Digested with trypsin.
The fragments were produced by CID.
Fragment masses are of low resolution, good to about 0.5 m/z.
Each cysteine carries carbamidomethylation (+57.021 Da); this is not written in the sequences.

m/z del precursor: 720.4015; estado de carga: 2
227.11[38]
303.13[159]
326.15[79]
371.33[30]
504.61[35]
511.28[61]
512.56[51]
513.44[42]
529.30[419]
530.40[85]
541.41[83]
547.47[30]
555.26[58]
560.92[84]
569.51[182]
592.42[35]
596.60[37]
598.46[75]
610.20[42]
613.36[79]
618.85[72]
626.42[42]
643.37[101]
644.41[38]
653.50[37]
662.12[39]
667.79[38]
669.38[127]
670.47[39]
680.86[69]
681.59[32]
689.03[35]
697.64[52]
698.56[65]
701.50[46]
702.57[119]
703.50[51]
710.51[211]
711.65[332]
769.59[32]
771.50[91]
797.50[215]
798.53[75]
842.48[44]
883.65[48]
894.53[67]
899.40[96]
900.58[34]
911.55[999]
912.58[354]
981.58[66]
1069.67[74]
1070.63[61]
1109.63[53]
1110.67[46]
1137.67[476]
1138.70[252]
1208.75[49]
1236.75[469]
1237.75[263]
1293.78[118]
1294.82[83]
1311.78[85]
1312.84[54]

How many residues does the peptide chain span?
Residues: 15.

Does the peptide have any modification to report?
No.

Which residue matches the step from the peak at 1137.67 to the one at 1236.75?
They sit 99.08 apart, and that matches valine (V) (residue mass 99.07).

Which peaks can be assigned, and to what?
303.13 y3+, 529.30 y5+, 643.37 y6+, 771.50 y8+, 842.48 y9+, 899.40 y10+, 1069.67 y12+, 613.36 y13++, 371.33 b3+, 541.41 b5+, 598.46 b6+, 669.38 b7+, 797.50 b9+, 911.55 b10+, 1137.67 b12+, 569.51 b12++, 1236.75 b13+, 1293.78 b14+, 511.28 y5-H2O+, 626.42 y6-NH3+, 894.53 b10-NH3+, 698.56 a8+, 769.59 a9+, 1109.63 a12+, 711.65 prec-H2O++, 530.40 y5+ isotope, 644.41 y6+ isotope, 670.47 b7+ isotope, 798.53 b9+ isotope, 900.58 y10+ isotope, 912.58 b10+ isotope, 1070.63 y12+ isotope, 1138.70 b12+ isotope, 1237.75 b13+ isotope, 1294.82 b14+ isotope

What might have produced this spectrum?
LTRGLGAGANPEVGK, 0.99

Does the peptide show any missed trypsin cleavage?
Cleavage did not occur after R3; the total is 1.

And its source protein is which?
Cell division protein FtsZ (ftsZ, P17865), residues 65 to 79.

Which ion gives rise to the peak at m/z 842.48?
m/z 842.48 is labelled y9+, which refers to the last 9 residues (AGANPEVGK), charge 1+.

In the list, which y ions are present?
y3, y5, y6, y8, y9, y10, y12 and y13.